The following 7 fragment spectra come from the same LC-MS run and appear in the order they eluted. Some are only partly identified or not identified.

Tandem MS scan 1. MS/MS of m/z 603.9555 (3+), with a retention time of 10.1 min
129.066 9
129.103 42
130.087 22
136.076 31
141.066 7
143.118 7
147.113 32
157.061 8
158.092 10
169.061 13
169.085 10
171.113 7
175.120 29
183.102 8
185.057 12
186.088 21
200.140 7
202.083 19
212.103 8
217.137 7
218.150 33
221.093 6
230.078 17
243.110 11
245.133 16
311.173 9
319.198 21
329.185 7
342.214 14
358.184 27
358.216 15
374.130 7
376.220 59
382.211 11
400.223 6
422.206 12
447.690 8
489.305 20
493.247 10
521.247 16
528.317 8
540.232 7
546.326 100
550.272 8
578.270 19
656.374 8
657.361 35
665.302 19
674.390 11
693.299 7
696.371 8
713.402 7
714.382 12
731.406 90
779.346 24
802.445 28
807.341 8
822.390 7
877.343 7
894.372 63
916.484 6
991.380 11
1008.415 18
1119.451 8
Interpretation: SNRYGSNDNAGQGLGTAK (99%)
Mods: none
Protein match: Alginate export domain-containing protein (NITMOv2_4425, A0A0K2GIM6)
Observed mass: 1808.845 Da
Peak annotations: y1 (147.11), y2 (218.15), y3 (319.20), y4 (376.22), y5 (489.31), y6 (546.33), y7 (674.39), y8 (731.41), y9 (802.45), y10 (916.48), b2 (202.08), b3 (358.18), b4 (521.25), b5 (578.27), b6 (665.30), b7 (779.35), b8 (894.37), b8(2+) (447.69), b9 (1008.42), b10(2+) (540.23), y1-18 (129.10), y1-17 (130.09), y2-18 (200.14), y6-18 (528.32), y7-18 (656.37), y7-17 (657.36), y7-17(2+) (329.19), y8-18 (713.40), y8-17 (714.38), b2-17 (185.06), b8-17 (877.34), b11-17 (1119.45), a5 (550.27), int AG (129.07), int GL-28 (143.12), int NA-28 (158.09), int GL (171.11), int NA (186.09), int YG (221.09), int ND (230.08), int NAG (243.11), int GSND (374.13), imm(Y) (136.08)

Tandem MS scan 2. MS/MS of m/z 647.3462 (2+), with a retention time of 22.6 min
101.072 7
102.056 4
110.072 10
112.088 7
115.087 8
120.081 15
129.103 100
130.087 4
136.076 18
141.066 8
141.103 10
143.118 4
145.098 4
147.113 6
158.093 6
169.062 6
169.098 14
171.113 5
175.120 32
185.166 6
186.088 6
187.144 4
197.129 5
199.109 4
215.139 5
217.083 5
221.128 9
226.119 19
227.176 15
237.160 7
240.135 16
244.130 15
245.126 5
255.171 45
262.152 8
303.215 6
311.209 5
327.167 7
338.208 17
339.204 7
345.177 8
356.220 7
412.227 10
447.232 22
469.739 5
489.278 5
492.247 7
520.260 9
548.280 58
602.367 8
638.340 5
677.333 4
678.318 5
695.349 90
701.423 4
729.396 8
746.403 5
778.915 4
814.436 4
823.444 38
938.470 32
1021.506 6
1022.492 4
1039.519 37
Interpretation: [Formyl]-IITDKFTGQSR (75%)
Observed mass: 1292.678 Da
Peak annotations: y1 (175.12), y2 (262.15), y4 (447.23), y5 (548.28), y6 (695.35), y7 (823.44), y7(2+) (412.23), y8 (938.47), y8(2+) (469.74), y9 (1039.52), y9(2+) (520.26), b2 (255.17), b3 (356.22), y1-17 (158.09), y2-17 (245.13), y6-18 (677.33), y6-17 (678.32), y9-18 (1021.51), y9-17 (1022.49), b2-18 (237.16), b3-18 (338.21), a2 (227.18), parent-18(2+) (638.34), int GQ (186.09), int IT-28 (187.14), int IT-18 (197.13), int IT (215.14), int TD (217.08), int DK (244.13), int TDK-18 (327.17), int TDK (345.18), int TDKF (492.25), imm(Q) (101.07), imm(R-17) (112.09), imm(F) (120.08)

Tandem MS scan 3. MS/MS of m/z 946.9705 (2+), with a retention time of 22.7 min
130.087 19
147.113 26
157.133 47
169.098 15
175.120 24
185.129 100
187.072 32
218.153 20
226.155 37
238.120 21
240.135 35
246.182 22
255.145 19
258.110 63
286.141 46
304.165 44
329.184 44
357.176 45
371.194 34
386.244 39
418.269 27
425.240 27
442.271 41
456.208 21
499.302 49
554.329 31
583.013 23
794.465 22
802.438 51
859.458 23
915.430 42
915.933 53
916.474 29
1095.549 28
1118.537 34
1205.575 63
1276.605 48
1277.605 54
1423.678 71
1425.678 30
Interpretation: LAEGVFASS[Formyl]SGGPGTEATVK (45%); else LAEGVFASSS[Formyl]GGPGTEATVK (45%)
Positional isomers that this scan does not fully resolve.
Protein match: Putative Vitamin B12 transporter BtuB (NITMOv2_1830, A0A0K2GBC1)
Observed mass: 1891.926 Da
Peak annotations for the leading candidate: y1 (147.11), y2 (246.18), y4 (418.27), y8 (802.44), y9 (859.46), y10 (916.47), y12 (1118.54), y13 (1205.58), y14 (1276.61), y15 (1423.68), b2 (185.13), b4 (371.19), y1-17 (130.09), a2 (157.13), int AEG (258.11), int EGV (286.14), int GVF (304.17), int AEGV (357.18), int PGTEA (456.21), y14 iso1 (1277.61)

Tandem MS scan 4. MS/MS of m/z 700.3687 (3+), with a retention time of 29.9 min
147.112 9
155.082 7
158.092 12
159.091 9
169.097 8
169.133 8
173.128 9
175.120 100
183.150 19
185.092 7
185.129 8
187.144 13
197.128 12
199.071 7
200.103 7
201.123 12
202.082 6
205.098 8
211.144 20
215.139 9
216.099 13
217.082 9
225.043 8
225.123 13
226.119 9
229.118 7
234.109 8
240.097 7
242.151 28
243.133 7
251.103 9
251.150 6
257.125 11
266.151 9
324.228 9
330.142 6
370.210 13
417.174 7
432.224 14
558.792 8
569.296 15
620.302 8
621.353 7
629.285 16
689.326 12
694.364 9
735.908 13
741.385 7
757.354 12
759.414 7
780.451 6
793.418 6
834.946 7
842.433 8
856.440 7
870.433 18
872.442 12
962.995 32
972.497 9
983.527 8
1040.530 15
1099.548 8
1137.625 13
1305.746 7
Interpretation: [Formyl]-LSERDQLIGTLRQEAADR (70%); else LS[Formyl]ERDQLIGTLRQEAADR (10%)
Positional isomers that this scan does not fully resolve.
Observed mass: 2098.084 Da
Peak annotations for the leading candidate: y1 (175.12), y4 (432.22), y6 (689.33), y10(2+) (558.79), y13(2+) (735.91), y14(2+) (793.42), b2 (229.12), b5 (629.29), b6 (757.35), b7 (870.43), b8 (983.53), b9 (1040.53), b17(2+) (963.00), y1-17 (158.09), y10-17 (1099.55), a2 (201.12), parent-18(3+) (694.36), int TL-28 (187.14), int TL-18 (197.13), int SE-18 (199.07), int TL (215.14), int SE (217.08), int QL (242.15)

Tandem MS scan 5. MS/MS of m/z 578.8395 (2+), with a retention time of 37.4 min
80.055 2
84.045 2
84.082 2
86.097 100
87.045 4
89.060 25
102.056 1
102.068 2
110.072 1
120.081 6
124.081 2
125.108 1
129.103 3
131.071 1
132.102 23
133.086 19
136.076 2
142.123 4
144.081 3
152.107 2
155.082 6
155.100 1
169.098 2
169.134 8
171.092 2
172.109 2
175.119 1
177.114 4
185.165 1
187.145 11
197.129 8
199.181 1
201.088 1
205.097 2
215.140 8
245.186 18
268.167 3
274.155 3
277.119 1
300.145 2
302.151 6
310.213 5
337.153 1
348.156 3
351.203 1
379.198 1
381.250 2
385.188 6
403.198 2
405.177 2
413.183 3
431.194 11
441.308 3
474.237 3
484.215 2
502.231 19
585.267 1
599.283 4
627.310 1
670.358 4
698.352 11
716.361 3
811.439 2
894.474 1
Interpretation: LTPGFEAPVLL (60%)
Observed mass: 1155.664 Da
Peak annotations: y1 (132.10), y2 (245.19), y4 (441.31), b2 (215.14), b7 (716.36), b2-18 (197.13), b4-18 (351.20), b6-18 (627.31), b7-18 (698.35), b9-18 (894.47), a2 (187.15), int PG (155.08), int AP (169.10), int EA (201.09), int GF (205.10), int APV (268.17), int FE (277.12), int PGF (302.15), int PVL (310.21), int FEA (348.16), int APVL (381.25), int TPGF (403.20), int GFEA (405.18), int PGFE (431.19), int PGFEA (502.23), int PGFEAP (599.28), imm(E-18) (84.05), imm(L/I) (86.10), imm(E) (102.06), imm(F) (120.08)

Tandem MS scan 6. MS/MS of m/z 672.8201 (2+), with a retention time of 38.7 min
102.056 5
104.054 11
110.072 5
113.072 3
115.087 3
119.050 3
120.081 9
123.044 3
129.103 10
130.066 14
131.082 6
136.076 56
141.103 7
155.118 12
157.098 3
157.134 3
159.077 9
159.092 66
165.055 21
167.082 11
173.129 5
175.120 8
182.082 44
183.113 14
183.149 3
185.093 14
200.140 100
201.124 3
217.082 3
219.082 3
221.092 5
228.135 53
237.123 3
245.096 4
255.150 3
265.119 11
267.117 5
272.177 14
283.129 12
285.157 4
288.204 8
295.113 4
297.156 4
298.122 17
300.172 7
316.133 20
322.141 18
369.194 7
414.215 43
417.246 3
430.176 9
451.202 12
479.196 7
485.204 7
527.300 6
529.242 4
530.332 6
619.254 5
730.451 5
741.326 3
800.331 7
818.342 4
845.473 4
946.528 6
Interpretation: NIWIPSMYGTY (99%)
Mods: none
Protein match: Uncharacterized protein (NITMOv2_0186, A0A0K2G6M7)
Observed mass: 1343.626 Da
Peak annotations: y1 (182.08), y2 (283.13), y7 (818.34), b2 (228.14), b3 (414.22), b4 (527.30), y2-18 (265.12), y3-18 (322.14), y4-18 (485.20), y7-18 (800.33), a2 (200.14), int GT-28 (131.08), int PS-28 (157.10), int GT (159.08), int PS-18 (167.08), int PS (185.09), int SM (219.08), int YG (221.09), int MY-28 (267.12), int IW-28 (272.18), int MY (295.11), int PSM-18 (298.12), int IW (300.17), int PSM (316.13), int PSMY (479.20), imm(M) (104.05), imm(Y) (136.08), imm(W) (159.09)

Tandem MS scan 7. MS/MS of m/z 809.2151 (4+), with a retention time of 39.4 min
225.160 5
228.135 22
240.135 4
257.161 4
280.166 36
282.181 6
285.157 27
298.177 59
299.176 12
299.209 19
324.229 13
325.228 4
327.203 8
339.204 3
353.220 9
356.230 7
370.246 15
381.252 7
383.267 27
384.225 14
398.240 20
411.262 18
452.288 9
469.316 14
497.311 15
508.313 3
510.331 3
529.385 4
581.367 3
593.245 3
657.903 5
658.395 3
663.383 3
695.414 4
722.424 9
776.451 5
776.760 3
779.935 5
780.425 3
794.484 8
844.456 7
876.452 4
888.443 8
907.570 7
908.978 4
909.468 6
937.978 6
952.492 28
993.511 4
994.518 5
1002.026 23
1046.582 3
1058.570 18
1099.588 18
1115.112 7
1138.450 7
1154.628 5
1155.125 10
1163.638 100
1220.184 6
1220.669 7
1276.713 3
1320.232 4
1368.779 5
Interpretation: LGGVAVPSLIPLLVSEEDEIRQSATEIIRK with an M+1 precursor (99%)
Mods: none
Protein match: HEAT repeat domain-containing protein (NITMOv2_4495, A0A0K2GJ17)
Observed mass: 3232.831 Da (M+1 peak)
Peak annotations: y4 (529.39), y11(2+) (657.90), y12(2+) (722.42), y13(2+) (779.94), y14(2+) (844.46), y15(2+) (908.98), y16(2+) (952.49), y17(2+) (1002.03), y18(2+) (1058.57), y19(2+) (1115.11), y20(2+) (1163.64), y21(2+) (1220.18), y22(2+) (1276.71), y23(2+) (1320.23), y24(2+) (1368.78), b3 (228.14), b4 (327.20), b5 (398.24), b6 (497.31), b9 (794.48), b10 (907.57), y17-17(2+) (993.51), y20-18(2+) (1154.63), y20-17(2+) (1155.13), b8-18 (663.38), a4 (299.21), a5 (370.25), a6 (469.32), int PSL-18 (280.17), int GGVA (285.16), int PSL (298.18), int LIP (324.23), int PSLI (411.26), int PSLIP (508.31), int PLLVS (510.33)

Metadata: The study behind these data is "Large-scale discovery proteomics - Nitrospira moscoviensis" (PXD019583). This sample is of Nitrospira moscoviensis origin. Sample conditions: strain: M-1; genome: NZ_CP011801.1; material: cells; medium: NOB mineral salts medium with nitrite; setting: membrane bioreactor, steady state; extract: membrane protein fraction (DDM solubilised). Protease used: trypsin. Spectra from Q Exactive.